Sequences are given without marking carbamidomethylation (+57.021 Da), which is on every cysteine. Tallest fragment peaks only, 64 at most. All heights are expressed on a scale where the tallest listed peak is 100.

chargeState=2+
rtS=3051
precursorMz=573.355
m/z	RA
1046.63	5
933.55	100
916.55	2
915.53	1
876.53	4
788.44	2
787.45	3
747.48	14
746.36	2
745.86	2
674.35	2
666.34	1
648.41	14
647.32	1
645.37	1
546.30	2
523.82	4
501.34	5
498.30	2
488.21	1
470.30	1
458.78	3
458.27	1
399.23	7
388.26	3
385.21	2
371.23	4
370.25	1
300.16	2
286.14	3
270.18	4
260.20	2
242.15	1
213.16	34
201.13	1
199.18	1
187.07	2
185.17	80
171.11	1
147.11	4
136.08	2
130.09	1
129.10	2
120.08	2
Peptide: VIGEVFLQIK
Estimated confidence: very strong, 99%
Mods: none; Chemical formula: C55H92N12O14; Calculated monoisotopic mass: 1144.6856 Da; Backbone bonds with an ion: 9 of 9; Protein match: Rho guanine nucleotide exchange factor 38 (ARHGEF38, Q9NXL2); Taxon: Homo sapiens; Measured neutral mass: 1144.695 Da
Ions assigned: immonium F 120.08, y(1)-H2O 129.10, y(1)-NH3 130.09, y(1) 147.11, IG internal 171.11, a(2) 185.17, GE internal 187.07, b(2) 213.16, LQ internal 242.15, y(2) 260.20, b(3) 270.18, GEV internal 286.14, IGE internal 300.16, y(3)-H2O 370.25, y(3)-NH3 371.23, y(3) 388.26, b(4) 399.23, y(8)-H2O^2+ 458.27, a(5) 470.30, b(5) 498.30, y(4) 501.34, y(9)^2+ 523.82, b(6) 645.37, y(5) 648.41, y(6) 747.48, y(7) 876.53, y(8)-H2O 915.53, y(8) 933.55, y(9) 1046.63

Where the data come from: Sample: Homo sapiens. Fragmentation mode: HCD.